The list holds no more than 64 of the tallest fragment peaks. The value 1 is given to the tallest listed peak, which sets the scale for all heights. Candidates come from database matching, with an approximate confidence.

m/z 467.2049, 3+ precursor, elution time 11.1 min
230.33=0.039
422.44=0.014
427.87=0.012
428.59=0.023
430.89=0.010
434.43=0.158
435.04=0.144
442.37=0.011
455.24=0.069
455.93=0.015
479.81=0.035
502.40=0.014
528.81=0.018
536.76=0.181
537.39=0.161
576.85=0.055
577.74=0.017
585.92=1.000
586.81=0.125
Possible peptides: {"TKPDYSTGHS(ph)AR": "low", "TKPDYS(ph)TGHSAR": "very low", "TKPDYST(ph)GHSAR": "very low"}
Source protein: Ryanodine receptor 2 (Ryr2, E9Q401) | Position in protein: 1393-1404 | Protein's organism: Mus musculus | Measured neutral mass: 1398.593 Da
Peak labels under the best match: y8²⁺ = 479.81; y9²⁺ = 537.39; y10²⁺ = 585.92; b2 = 230.33; y10-H3PO4²⁺ = 536.76; y10-H2O²⁺ = 576.85; parent-H3PO4³⁺ = 435.04

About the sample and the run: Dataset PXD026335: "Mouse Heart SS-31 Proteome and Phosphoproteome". Sample species: Mus musculus. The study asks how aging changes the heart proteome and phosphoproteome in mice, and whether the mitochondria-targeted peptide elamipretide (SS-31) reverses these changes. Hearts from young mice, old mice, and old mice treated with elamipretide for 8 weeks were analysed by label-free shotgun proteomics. Sample conditions: material: heart; extract: phosphopeptide enrichment (Fe-IMAC); method: LTQ Orbitrap Velos, CID ion trap MS/MS. The proteins underwent trypsin digestion. Fragmentation technique: CID. Fragment masses are of low resolution, good to about 0.5 m/z.